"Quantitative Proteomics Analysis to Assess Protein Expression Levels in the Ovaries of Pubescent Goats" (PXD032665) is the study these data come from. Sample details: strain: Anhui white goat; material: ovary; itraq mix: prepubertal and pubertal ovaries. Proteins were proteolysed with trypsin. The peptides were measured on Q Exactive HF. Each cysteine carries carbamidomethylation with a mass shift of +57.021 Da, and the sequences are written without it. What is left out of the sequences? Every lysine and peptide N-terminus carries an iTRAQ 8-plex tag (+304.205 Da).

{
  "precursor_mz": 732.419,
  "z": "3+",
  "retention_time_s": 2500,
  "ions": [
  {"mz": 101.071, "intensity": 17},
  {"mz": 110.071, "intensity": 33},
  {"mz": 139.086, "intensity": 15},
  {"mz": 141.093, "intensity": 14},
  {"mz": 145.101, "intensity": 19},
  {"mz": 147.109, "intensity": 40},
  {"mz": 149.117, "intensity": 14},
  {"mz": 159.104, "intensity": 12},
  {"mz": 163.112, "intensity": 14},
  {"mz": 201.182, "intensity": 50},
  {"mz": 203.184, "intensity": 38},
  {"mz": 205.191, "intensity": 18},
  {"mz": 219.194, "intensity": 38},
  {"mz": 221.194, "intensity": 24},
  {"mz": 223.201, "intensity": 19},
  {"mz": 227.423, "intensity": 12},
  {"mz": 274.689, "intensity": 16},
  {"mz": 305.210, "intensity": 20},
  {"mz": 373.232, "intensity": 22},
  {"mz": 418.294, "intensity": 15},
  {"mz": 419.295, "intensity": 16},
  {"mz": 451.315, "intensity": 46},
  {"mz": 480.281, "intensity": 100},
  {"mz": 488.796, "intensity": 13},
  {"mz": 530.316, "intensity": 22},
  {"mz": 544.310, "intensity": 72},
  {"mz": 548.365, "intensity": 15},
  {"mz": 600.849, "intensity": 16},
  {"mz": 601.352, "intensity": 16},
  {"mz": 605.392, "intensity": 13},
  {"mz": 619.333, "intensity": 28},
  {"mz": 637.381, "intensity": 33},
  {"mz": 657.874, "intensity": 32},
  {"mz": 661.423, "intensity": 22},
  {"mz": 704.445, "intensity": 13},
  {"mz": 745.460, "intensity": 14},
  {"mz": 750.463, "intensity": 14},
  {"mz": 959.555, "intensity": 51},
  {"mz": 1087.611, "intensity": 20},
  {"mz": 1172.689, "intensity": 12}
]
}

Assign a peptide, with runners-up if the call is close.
{"RGLNVDQLNMLGEK": "very high"}

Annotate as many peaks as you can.
y1	451.315
y3	637.381
y4	750.463
b4	745.460
b4²⁺	373.232
b6	959.555
b6²⁺	480.281
b7	1087.611
b7²⁺	544.310
b8²⁺	600.849
b9²⁺	657.874
Q immonium	101.071
tag ion	305.210
b8²⁺ M+1	601.352